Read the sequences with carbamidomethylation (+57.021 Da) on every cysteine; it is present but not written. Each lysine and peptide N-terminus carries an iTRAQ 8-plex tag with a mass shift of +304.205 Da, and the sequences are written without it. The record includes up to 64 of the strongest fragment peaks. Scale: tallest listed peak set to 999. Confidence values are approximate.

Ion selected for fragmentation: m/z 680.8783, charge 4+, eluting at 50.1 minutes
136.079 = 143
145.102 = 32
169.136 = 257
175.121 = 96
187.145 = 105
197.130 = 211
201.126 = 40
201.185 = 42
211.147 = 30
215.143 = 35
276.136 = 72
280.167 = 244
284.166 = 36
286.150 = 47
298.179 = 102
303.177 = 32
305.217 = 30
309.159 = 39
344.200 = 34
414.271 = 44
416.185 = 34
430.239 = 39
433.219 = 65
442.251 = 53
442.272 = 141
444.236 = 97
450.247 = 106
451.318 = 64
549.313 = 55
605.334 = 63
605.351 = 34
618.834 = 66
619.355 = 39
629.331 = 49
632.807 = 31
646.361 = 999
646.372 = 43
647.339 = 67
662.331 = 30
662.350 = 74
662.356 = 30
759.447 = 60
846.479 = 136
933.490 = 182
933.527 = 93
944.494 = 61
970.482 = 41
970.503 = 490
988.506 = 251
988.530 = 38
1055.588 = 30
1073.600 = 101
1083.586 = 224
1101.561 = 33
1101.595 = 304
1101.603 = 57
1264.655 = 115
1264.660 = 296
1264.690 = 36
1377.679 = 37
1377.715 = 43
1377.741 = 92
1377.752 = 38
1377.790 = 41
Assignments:
175.121: y1
303.177: y2
450.247: y3
549.313: y4
646.372: y5
759.447: y6
846.479: y7
933.527: y8
442.272: b1
605.334: b2
662.356: b3
444.236: b5^2
988.506: b6
1101.603: b7
1264.660: b8
1377.752: b9
286.150: y2-17
433.219: y3-17
629.331: y5-17
970.503: b6-18
1083.586: b7-18
1264.690: b20-18^2
414.271: a1
1073.600: a7
Best hit: HYGPQTLYLPVTLSSIPVFQR 99%
Theoretical neutral mass: 2719.5004 Da | Precursor error: -6.0 ppm | Bonds covered: 16 of 20 | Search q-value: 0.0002 | From protein: Glucosidase II alpha subunit (GANAB, A0ABI8ARR4) | Location: 785-805 | Species: Felis catus

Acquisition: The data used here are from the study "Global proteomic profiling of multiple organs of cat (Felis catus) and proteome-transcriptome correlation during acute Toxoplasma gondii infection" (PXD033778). Sample from Felis catus. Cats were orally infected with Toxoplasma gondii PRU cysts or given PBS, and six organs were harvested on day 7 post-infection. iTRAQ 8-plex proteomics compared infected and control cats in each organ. The sample: time: 7 days post-infection. Protein cleavage by trypsin. The mass spectrometer used for acquisition was TripleTOF 5600.